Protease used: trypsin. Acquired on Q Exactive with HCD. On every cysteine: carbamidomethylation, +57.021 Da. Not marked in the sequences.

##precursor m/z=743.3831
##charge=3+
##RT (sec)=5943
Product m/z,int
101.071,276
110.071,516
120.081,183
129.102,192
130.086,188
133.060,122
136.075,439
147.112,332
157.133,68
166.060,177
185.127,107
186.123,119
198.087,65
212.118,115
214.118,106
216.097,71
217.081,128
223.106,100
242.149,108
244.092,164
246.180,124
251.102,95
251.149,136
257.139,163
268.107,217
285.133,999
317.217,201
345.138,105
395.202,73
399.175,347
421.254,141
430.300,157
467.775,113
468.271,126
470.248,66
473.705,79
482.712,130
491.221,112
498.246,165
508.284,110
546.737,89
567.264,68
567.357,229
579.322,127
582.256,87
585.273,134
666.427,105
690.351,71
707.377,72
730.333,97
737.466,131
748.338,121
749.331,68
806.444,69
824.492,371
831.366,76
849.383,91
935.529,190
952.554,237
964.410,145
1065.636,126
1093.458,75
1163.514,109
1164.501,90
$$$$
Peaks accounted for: 147.112 is y1 +K, 246.180 is y2 +V, 317.217 is y3 +A, 430.300 is y4 +L, 567.357 is y5 +H, 666.427 is y6 +V, 737.466 is y7 +A, 824.492 is y8 +S, 952.554 is y9 +Q, 1065.636 is y10 +L, 285.133 is b2 +FH, 399.175 is b3 +N, 498.246 is b4 +V, 585.273 is b5 +S, 748.338 is b6 +Y, 849.383 is b7 +T, 964.410 is b8 +D, 482.712 is b8^2+, 546.737 is b9^2+ +Q, 1163.514 is b10 +A, 582.256 is b10^2+, 129.102 is y1-H2O, 130.086 is y1-NH3, 935.529 is y9-NH3, 467.775 is y9-H2O^2+, 468.271 is y9-NH3^2+, 567.264 is b5-H2O, 730.333 is b6-H2O, 831.366 is b7-H2O, 473.705 is b8-H2O^2+, 257.139 is a2, 470.248 is a4, 157.133 is internal-AL-CO, 185.127 is internal-AL, 186.123 is internal-NV-CO, 198.087 is internal-QS-H2O, 214.118 is internal-NV, 216.097 is internal-QS, 217.081 is internal-TD, 223.106 is internal-SY-CO, 242.149 is internal-LQ, 244.092 is internal-DQ, 251.102 is internal-SY, 251.149 is internal-HL, 345.138 is internal-TDQ, 395.202 is internal-SAVH, 421.254 is internal-AVHL, 101.071 is immonium Q, 110.071 is immonium H, 120.081 is immonium F, 136.075 is immonium Y
Leading candidate: FHNVSYTDQALQSAVHLAVK (99%)
Mods: none
Matched intensity: 86%
Cleavages seen: 18 of 19
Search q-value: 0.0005
Neutral mass: 2227.127 Da